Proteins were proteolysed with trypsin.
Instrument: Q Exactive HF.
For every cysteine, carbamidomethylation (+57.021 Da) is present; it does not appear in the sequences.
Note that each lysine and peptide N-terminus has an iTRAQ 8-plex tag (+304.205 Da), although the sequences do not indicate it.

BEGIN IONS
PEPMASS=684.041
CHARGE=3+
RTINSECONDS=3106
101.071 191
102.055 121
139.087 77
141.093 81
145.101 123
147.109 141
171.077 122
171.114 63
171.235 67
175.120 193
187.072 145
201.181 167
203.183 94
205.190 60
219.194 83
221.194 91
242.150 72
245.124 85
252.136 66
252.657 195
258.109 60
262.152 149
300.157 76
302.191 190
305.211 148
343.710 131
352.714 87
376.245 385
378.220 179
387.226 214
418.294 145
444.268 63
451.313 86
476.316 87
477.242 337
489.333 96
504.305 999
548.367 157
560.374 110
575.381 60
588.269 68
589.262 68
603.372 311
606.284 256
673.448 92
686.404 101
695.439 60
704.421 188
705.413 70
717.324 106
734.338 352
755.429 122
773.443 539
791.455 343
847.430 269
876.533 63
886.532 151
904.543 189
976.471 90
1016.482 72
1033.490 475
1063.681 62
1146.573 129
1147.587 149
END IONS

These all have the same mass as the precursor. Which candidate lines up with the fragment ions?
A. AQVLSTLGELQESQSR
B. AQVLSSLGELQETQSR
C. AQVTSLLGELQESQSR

C fits best.

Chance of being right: 99%
Peak assignments: y1 at 175.120; y2 at 262.152; y4 at 477.242; y5 at 606.284; y6 at 734.338; y7 at 847.430; y8 at 976.471; y9 at 1033.490; y10 at 1146.573; b1 at 376.245; b2 at 504.305; b3 at 603.372; b4 at 704.421; b5 at 791.455; b6 at 904.543; y2-NH3 at 245.124; y5-H2O at 588.269; y5-NH3 at 589.262; y6-NH3 at 717.324; y9-NH3 at 1016.482; b4-H2O at 686.404; b5-H2O at 773.443; b6-H2O at 886.532; a2 at 476.316; a3 at 575.381; internal LG at 171.114; internal GE at 187.072; internal LQ at 242.150; internal QE at 258.109; internal LGE at 300.157; Imm-Q at 101.071; Imm-E at 102.055; whole tag at 305.211; y10 isotope at 1147.587